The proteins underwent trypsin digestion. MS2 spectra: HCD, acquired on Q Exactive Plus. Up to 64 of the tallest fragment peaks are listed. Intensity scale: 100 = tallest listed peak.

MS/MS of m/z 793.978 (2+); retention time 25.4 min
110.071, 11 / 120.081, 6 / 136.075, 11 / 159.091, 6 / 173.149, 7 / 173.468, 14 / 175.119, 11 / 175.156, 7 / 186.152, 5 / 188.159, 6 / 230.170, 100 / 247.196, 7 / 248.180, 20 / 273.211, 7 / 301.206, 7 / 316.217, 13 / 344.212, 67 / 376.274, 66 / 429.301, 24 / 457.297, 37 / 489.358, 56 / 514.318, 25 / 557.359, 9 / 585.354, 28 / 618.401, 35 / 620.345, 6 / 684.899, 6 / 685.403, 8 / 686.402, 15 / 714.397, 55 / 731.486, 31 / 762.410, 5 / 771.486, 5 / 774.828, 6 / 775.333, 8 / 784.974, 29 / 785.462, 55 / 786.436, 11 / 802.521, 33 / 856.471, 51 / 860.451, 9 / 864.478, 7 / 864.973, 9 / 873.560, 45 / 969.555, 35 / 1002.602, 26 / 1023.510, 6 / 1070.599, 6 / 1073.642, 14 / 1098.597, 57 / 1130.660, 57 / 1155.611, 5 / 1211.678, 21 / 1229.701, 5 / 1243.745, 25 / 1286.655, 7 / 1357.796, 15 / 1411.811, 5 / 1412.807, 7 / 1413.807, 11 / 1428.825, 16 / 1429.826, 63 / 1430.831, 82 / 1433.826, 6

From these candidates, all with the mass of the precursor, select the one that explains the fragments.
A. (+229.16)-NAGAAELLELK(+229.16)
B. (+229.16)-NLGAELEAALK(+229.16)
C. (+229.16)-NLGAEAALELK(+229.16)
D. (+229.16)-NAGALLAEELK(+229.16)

C: (+229.16)-NLGAEAALELK(+229.16). Count of matched b and y ions: 10 for A, 14 for B, 19 for C and 8 for D.

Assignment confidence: 99%
Assigned peaks:
230.17	whole tag
316.22	a1
344.21	b1
376.27	y1
429.30	a2
457.30	b2
489.36	y2
514.32	b3
557.36	a4
585.35	b4
618.40	y3
686.40	a5
714.40	b5
731.49	y4
784.97	parent-H2O(2+)
785.46	parent-NH3(2+)
802.52	y5
856.47	b7
873.56	y6
969.56	b8
1002.60	y7
1070.60	a9
1073.64	y8
1098.60	b9
1130.66	y9
1211.68	b10
1243.75	y10